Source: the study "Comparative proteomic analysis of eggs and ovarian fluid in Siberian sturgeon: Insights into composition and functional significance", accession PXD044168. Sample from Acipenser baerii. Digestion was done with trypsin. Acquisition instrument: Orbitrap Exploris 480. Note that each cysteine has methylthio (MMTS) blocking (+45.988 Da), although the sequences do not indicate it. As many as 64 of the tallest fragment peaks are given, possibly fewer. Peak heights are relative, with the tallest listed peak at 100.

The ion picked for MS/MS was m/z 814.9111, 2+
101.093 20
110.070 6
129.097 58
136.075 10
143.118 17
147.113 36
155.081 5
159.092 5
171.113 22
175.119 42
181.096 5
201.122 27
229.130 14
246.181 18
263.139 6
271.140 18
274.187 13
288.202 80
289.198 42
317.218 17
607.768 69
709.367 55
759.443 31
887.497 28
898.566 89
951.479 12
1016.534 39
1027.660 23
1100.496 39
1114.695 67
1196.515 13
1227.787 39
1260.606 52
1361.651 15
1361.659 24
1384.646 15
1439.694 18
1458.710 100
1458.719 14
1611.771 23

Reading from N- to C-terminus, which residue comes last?
Arginine [R].

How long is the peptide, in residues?
Residues: 15.

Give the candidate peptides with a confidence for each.
GIPTN[+0.9840]EEQATGLELR
P(correct): 0.98
Alternative assignments: -

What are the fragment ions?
{"1458.71": "y13", "288.20": "y2", "1260.61": "y11", "175.12": "y1", "1016.53": "y9", "759.44": "y7", "887.50": "y8", "171.11": "b2", "143.12": "a2", "1361.65": "y12"}